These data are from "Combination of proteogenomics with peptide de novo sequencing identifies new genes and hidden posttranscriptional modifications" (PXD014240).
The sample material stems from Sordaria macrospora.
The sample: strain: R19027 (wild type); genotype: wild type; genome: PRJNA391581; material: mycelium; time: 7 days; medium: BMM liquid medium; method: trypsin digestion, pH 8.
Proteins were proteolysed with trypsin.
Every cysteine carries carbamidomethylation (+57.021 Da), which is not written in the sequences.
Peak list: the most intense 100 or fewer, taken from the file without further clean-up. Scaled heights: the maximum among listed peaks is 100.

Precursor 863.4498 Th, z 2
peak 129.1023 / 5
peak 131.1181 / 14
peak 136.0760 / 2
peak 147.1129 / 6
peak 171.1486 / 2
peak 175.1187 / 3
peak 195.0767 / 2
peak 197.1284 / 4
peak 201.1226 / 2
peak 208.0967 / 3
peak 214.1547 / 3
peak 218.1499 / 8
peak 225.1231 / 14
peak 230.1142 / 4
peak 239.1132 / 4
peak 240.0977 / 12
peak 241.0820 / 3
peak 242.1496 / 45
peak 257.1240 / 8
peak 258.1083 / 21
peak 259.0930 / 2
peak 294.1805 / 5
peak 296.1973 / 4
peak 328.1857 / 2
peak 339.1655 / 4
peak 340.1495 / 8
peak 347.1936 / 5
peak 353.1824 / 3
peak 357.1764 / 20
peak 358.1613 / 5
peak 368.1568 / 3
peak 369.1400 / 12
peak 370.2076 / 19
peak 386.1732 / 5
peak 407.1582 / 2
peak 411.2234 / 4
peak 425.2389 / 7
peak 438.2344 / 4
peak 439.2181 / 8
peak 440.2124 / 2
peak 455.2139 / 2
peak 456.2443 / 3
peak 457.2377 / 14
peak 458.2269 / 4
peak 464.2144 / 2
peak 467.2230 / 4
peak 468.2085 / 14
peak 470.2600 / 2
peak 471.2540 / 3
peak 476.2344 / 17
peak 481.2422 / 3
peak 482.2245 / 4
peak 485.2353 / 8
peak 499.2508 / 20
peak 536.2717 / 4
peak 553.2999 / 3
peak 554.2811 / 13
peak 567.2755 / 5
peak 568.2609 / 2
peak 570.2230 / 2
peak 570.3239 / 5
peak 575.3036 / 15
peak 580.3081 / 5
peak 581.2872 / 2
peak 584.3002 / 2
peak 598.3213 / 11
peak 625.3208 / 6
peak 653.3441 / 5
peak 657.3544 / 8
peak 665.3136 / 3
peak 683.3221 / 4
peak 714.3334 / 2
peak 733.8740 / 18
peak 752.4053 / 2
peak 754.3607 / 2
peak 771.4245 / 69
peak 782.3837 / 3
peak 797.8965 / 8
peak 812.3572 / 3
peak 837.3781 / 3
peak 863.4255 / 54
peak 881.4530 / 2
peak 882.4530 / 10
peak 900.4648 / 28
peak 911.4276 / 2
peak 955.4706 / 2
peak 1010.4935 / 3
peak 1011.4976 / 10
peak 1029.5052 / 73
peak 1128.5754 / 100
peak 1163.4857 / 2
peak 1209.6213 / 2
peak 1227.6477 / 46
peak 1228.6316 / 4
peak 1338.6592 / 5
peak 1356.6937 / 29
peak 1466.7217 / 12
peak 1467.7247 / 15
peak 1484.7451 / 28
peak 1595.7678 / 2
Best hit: IQQEVVEEPVVEEAK
Probability: 0.99
Mods: none
Calculated monoisotopic mass: 1724.8832 Da
Bonds covered: 12 of 14
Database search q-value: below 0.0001
Protein: ubiquitinyl hydrolase 1 (SMACR_12609, A0A8S8ZXM1)
Protein positions: 216-230
Species: Sordaria macrospora
Fragment matches: y10 = 1128.5754, y9 = 1029.5052, y7 = 771.4245, y11 = 1227.6477, b2 = 242.1496, y12 = 1356.6937, y8 = 900.4648, y13 = 1484.7451, int. QE = 258.1083, int. QEV = 357.1764, b4 = 499.2508, b3 = 370.2076, y13-H2O++ = 733.8740, y4 = 476.2344, y5 = 575.3036, y13-NH3 = 1467.7247, b2-NH3 = 225.1231, int. PVVEE = 554.2811, int. QE-H2O = 240.0977, b5 = 598.3213, y9-H2O = 1011.4976, y8-H2O = 882.4530, int. QQ = 257.1240, y14-H2O++ = 797.8965, int. QQEV = 485.2353, y2 = 218.1499, int. VEE-H2O = 340.1495, int. EPVV = 425.2389, int. PVVEEA = 625.3208, y1 = 147.1129, y3 = 347.1936, y1-H2O = 129.1023, int. VEE = 358.1613, a5 = 570.3239, b5-H2O = 580.3081, int. QE-CO = 230.1142, y4-H2O = 458.2269, b4-NH3 = 482.2245, int. QEV-H2O = 339.1655, int. PVV = 296.1973, int. PV = 197.1284, int. QEVV = 456.2443, a2 = 214.1547, b3-NH3 = 353.1824, int. EE-H2O = 241.0820, a4 = 471.2540, b4-H2O = 481.2422, y2-NH3 = 201.1226, int. EE = 259.0930, int. EVV = 328.1857, b5-NH3 = 581.2872, y14-NH3 = 1595.7678, b8 = 955.4706, int. VEEP = 455.2139